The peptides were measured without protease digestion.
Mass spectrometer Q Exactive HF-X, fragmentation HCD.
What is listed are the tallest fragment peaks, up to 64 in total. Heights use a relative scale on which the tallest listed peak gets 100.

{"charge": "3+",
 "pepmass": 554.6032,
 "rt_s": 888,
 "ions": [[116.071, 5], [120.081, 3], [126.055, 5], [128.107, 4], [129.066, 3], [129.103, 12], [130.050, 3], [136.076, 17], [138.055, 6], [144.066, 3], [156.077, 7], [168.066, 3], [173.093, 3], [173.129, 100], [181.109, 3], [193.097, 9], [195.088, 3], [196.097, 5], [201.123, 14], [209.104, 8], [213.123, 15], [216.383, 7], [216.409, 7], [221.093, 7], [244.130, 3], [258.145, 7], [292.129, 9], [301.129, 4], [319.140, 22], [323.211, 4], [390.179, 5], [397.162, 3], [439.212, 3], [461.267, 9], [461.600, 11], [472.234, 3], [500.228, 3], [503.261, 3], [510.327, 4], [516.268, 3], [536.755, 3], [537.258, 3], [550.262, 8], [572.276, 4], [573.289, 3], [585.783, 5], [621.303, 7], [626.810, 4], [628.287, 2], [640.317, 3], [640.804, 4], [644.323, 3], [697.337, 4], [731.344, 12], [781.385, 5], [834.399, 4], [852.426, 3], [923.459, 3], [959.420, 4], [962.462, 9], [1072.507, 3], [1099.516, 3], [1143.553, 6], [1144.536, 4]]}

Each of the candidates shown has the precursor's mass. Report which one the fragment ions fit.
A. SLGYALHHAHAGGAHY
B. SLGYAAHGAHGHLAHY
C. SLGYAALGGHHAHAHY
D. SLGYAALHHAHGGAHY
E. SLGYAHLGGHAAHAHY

The peptide is SLGYAAHGAHGHLAHY (B). Matches (b and y ions) = 7 for A, 14 for B, 9 for C, 9 for D and 7 for E.

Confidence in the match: near certain, 99%
Fragment assignments: 319.140 (y2 +HY), 390.179 (y3 +A), 503.261 (y4 +L), 640.317 (y5 +H), 697.337 (y6 +G), 834.399 (y7 +H), 962.462 (y9 +GA), 1099.516 (y10 +H), 550.262 (y10^2), 585.783 (y11^2 +A), 621.303 (y12^2 +A), 731.344 (y14^2 +GY), 201.123 (b2 +SL), 258.145 (b3 +G), 301.129 (y2-H2O), 173.129 (a2), 129.066 (GA internal), 181.109 (AH-CO internal), 193.097 (GY-CO internal), 195.088 (HG internal), 209.104 (AH internal), 221.093 (GY internal), 292.129 (GYA internal), 136.076 (Y immonium)